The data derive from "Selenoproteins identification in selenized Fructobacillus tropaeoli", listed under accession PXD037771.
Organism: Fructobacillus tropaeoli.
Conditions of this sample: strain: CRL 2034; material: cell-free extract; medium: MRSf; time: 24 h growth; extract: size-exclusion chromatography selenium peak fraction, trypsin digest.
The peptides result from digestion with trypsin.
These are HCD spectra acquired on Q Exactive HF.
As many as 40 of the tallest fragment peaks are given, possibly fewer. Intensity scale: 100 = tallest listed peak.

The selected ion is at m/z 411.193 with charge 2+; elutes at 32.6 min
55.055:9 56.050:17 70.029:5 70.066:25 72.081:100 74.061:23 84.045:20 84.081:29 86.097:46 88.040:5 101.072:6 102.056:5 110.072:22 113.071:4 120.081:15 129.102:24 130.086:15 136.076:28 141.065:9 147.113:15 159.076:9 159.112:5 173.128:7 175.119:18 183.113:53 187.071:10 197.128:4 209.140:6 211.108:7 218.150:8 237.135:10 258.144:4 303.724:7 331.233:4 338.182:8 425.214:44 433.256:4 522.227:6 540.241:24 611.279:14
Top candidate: (pyro)-QVADSYR (prob. 99%)
PTMs: cyclisation to pyroglutamate on the N-terminus
Chemical formula: C35H52N10O13
Explained intensity: 52%
Backbone bonds with an ion: 5 of 6
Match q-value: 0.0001
Protein: Isoleucine--tRNA ligase (ileS, A0A3F3H804)
Protein positions: 642-648
Residues whose order the peaks leave open: Q1-V2
Ion assignments:
immonium V	72.081
a_2+	183.113
y_3+	425.214
immonium Y	136.076
y_4+	540.241
a_1+	84.045
y_1+	175.119
y_5+	611.279
int. AD	187.071
int. AD-CO	159.076
y_2+	338.182
b_2+	211.108
y_4-H2O+	522.227
immonium Q	101.072
immonium D	88.040